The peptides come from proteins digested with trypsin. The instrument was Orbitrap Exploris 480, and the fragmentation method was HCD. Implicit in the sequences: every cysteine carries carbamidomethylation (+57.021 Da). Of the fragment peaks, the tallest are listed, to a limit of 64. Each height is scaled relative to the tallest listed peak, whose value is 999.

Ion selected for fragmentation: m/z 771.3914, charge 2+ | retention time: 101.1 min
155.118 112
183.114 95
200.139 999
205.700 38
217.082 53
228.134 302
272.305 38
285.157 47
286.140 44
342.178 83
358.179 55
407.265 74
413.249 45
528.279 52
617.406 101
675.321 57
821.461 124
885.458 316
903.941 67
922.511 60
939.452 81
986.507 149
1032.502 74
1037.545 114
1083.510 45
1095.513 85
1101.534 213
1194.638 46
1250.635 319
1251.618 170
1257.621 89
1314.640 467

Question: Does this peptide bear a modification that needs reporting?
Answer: Yes. Modification entry: oxidation on M10.

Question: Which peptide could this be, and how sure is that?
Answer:
1) NIGGVDTPIM[Oxidation]SFFK [probable, 90%]

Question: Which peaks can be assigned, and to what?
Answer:
200.139	a2
217.082	DT internal
228.134	b2
285.157	b3
342.178	b4
358.179	PIM[Oxidation] internal
528.279	y4
675.321	y5
821.461	y7-CH4SO
885.458	y7
922.511	y8-CH4SO
986.507	y8
1083.510	b11-H2O
1101.534	b11
1257.621	y11
1314.640	y12